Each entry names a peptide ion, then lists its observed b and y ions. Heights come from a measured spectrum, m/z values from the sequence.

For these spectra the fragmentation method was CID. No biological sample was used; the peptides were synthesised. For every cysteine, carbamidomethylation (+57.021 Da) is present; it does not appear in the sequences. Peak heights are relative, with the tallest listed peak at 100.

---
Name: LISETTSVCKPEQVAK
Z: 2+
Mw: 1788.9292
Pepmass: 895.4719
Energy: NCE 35
mass_to_charge: [314.207, 317.218, 443.250, 445.277, 480.253, 544.298, 560.289, 573.303, 574.320, 645.345, 671.372, 673.337, 674.350, 732.377, 737.366, 738.872, 782.388, 786.901, 799.467, 822.419, 831.446, 838.930, 959.498, 991.477, 1058.566, 1119.571, 1145.598, 1246.646, 1345.667, 1347.694, 1473.725, 1476.736, 1563.768, 1572.794, 1643.831]
intensity: [4, 5, 3, 11, 4, 4, 1, 4, 4, 7, 92, 12, 31, 8, 6, 10, 89, 6, 35, 2, 35, 13, 100, 4, 53, 10, 51, 38, 15, 20, 9, 4, 16, 20, 12]
assignment: ["b3", "y3", "b4", "y4", "y8++", "b5", "b10++", "y10++", "y5", "b6", "y6", "b12++", "y12++", "b7", "b13++", "y13++", "y14++", "b14++", "y7", "b15++", "b8", "y15++", "y8", "b9", "y9", "b10", "y10", "y11", "b12", "y12", "b13", "y13", "y14", "b14", "b15"]

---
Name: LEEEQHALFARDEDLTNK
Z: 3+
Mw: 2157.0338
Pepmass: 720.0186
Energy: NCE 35
mass_to_charge: [238.147, 243.134, 261.156, 360.182, 362.203, 372.177, 417.696, 419.190, 475.287, 495.746, 501.219, 531.265, 549.267, 584.785, 590.314, 604.799, 629.278, 661.341, 662.836, 696.859, 765.389, 766.337, 784.871, 829.418, 834.384, 837.374, 842.384, 893.940, 898.926, 949.450, 950.458, 958.461, 990.485, 1022.982, 1061.522, 1097.526, 1168.563, 1208.591, 1321.675, 1324.664, 1392.712, 1439.691, 1529.771]
intensity: [1, 10, 3, 1, 3, 4, 1, 1, 27, 2, 4, 5, 1, 1, 8, 9, 3, 6, 5, 25, 41, 12, 7, 25, 4, 6, 59, 17, 14, 42, 23, 100, 1, 14, 1, 3, 1, 1, 1, 1, 1, 1, 1]
assignment: ["y4++", "b2", "y2", "y6++", "y3", "b3", "y7++", "b7++", "y4", "y8++", "b4", "y9++", "b9++", "b10++", "y5", "y10++", "b5", "y11++", "b11++", "y12++", "y13++", "b6", "b13++", "y14++", "y7", "b7", "b14++", "y15++", "b15++", "b16++", "b8", "y16++", "y8", "y17++", "y9", "b9", "b10", "y10", "y11", "b11", "y12", "b12", "y13"]

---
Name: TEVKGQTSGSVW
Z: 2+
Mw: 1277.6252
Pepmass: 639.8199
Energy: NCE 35
mass_to_charge: [205.097, 231.098, 304.166, 330.166, 391.198, 416.214, 444.725, 448.219, 458.261, 475.241, 488.241, 515.282, 524.775, 535.251, 537.775, 589.296, 643.341, 744.389, 764.357, 821.379, 831.421, 888.442, 949.474, 975.474, 1048.542, 1074.543, 1177.585]
intensity: [25, 17, 16, 14, 3, 1, 1, 9, 7, 1, 11, 9, 16, 14, 29, 1, 2, 21, 2, 18, 14, 7, 15, 28, 23, 100, 1]
assignment: ["y1", "b2", "y2", "b3", "y3", "b8++", "b9++", "y4", "b4", "y9++", "b10++", "b5", "y10++", "y5", "b11++", "y11++", "b6", "b7", "y7", "y8", "b8", "b9", "y9", "b10", "y10", "b11", "y11"]

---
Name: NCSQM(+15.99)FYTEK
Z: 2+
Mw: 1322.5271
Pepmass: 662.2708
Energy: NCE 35
mass_to_charge: [275.081, 276.155, 344.171, 362.113, 377.203, 417.689, 481.718, 490.171, 525.234, 540.266, 605.249, 637.207, 687.335, 784.275, 834.370, 947.339, 962.429, 1048.386, 1049.461, 1177.429, 1209.491]
intensity: [30, 7, 1, 3, 34, 1, 1, 5, 4, 24, 33, 12, 27, 7, 19, 15, 22, 6, 100, 8, 1]
assignment: ["b2", "y2", "y5++", "b3", "y3", "y6++", "y7++", "b4", "y8++", "y4", "y9++", "b5", "y5", "b6", "y6", "b7", "y7", "b8", "y8", "b9", "y9"]

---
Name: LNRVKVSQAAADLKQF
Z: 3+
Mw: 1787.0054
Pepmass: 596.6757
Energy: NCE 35
mass_to_charge: [228.134, 242.156, 268.166, 294.145, 306.203, 355.737, 361.198, 384.235, 396.716, 399.253, 422.240, 432.235, 463.283, 483.304, 498.801, 534.320, 539.780, 569.838, 589.314, 611.399, 627.352, 650.351, 653.362, 683.894, 702.896, 710.467, 721.388, 747.941, 792.425, 797.499, 837.968, 863.462, 925.558, 991.521, 996.595, 1067.632, 1078.553, 1138.669, 1177.621, 1253.696, 1366.780]
intensity: [1, 5, 1, 11, 1, 5, 1, 5, 5, 2, 5, 4, 6, 10, 18, 14, 3, 51, 1, 8, 58, 6, 2, 32, 3, 13, 16, 100, 17, 3, 1, 12, 2, 3, 2, 2, 1, 1, 1, 4, 2]
assignment: ["b2", "b4++", "y4++", "y2", "b5++", "b6++", "y6++", "b3", "y7++", "b7++", "y3", "y8++", "b8++", "b4", "b9++", "b10++", "y10++", "b11++", "y11++", "b5", "b12++", "y5", "y12++", "b13++", "y13++", "b6", "y6", "b14++", "y7", "b7", "y15++", "y8", "b8", "y9", "b9", "b10", "y10", "b11", "y11", "b12", "b13"]

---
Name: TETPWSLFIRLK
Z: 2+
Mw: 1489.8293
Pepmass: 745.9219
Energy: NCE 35
mass_to_charge: [231.098, 260.197, 332.145, 416.298, 429.198, 438.787, 529.382, 531.827, 580.353, 615.277, 616.327, 630.877, 672.869, 676.450, 695.398, 702.309, 789.535, 815.393, 876.567, 962.462, 1062.646, 1075.546, 1159.699, 1231.647, 1260.746, 1344.731, 1389.789]
intensity: [3, 2, 3, 12, 1, 1, 10, 3, 84, 4, 6, 100, 2, 25, 4, 7, 11, 2, 22, 4, 8, 3, 31, 5, 5, 7, 1]
assignment: ["b2", "y2", "b3", "y3", "b4", "y7++", "y4", "y8++", "y9++", "b5", "b10++", "y10++", "b11++", "y5", "y11++", "b6", "y6", "b7", "y7", "b8", "y8", "b9", "y9", "b10", "y10", "b11", "y11"]

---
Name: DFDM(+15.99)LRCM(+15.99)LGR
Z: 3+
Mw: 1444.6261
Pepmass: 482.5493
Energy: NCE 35
mass_to_charge: [173.116, 175.119, 232.140, 246.634, 263.103, 326.649, 345.224, 378.130, 397.679, 404.699, 461.241, 492.260, 525.165, 534.759, 551.212, 592.273, 607.754, 636.265, 638.249, 652.291, 794.350, 808.392, 1101.416]
intensity: [1, 3, 1, 1, 9, 2, 1, 2, 5, 19, 26, 1, 3, 13, 1, 100, 1, 1, 3, 4, 1, 1, 1]
assignment: ["y3++", "y1", "y2", "y4++", "b2", "y5++", "y3", "b3", "b6++", "y6++", "y7++", "y4", "b4", "y8++", "b8++", "y9++", "b9++", "b10++", "b5", "y5", "b6", "y6", "b8"]

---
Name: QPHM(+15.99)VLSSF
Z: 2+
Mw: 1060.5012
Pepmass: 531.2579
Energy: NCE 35
mass_to_charge: [166.086, 226.119, 253.118, 305.144, 340.150, 361.686, 363.178, 405.202, 448.718, 453.234, 467.229, 510.213, 552.303, 609.281, 699.338, 722.365, 809.397, 836.397, 896.429, 933.450]
intensity: [69, 3, 100, 13, 75, 9, 4, 27, 46, 23, 3, 13, 5, 22, 4, 81, 58, 3, 35, 2]
assignment: ["y1", "b2", "y2", "b5++", "y3", "b6++", "b3", "b7++", "b8++", "y4", "y8++", "b4", "y5", "b5", "y6", "b6", "b7", "y7", "b8", "y8"]